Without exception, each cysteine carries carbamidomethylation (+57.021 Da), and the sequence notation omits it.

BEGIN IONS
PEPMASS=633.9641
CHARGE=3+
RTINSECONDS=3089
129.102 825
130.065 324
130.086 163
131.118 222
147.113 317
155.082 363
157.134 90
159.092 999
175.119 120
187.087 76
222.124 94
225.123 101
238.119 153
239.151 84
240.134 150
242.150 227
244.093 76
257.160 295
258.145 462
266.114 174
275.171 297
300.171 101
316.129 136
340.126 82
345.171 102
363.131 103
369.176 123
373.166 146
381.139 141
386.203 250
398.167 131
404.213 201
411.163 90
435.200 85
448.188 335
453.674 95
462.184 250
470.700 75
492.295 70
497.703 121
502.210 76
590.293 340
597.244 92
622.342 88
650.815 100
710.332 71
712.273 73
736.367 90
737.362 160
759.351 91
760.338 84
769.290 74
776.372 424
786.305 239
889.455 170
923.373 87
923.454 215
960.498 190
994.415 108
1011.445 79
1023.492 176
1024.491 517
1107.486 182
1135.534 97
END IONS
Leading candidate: [Carbamyl]-KQDWSDHAIWWEQK
Confidence: 0.99
Other possibilities: none
Modifications: carbamylation on the N-terminus
Formula: C87H118N24O25
Theoretical neutral mass: 1898.8700 Da
Error: +0.2 ppm
Protein: Fermitin family homolog 3 (FERMT3, Q86UX7)
Organism: Homo sapiens
Measured neutral mass: 1898.870 Da
Order taken from the database: K1-H7
Peak assignments: 147.113 = y1+; 275.171 = y2+; 404.213 = y3+; 590.293 = y4+; 776.372 = y5+; 889.455 = y6+; 960.498 = y7+; 470.700 = b7++; 129.102 = y1-H2O+; 130.086 = y1-NH3+; 257.160 = y2-H2O+; 258.145 = y2-NH3+; 386.203 = y3-H2O+; 759.351 = y5-NH3+; 398.167 = b3-NH3+; 786.305 = b6-NH3+; 923.373 = b7-NH3+; 462.184 = b7-NH3++; 497.703 = b8-NH3++; 1107.486 = b9-NH3+; 244.093 = internal QD; 300.171 = internal IW; 316.129 = internal WE; 340.126 = internal SDH; 345.171 = internal WW-CO; 373.166 = internal WW; 411.163 = internal SDHA; 502.210 = internal WWE; 159.092 = imm(W)

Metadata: Sample organism: Homo sapiens. Protease: trypsin. The spectra were recorded with HCD fragmentation.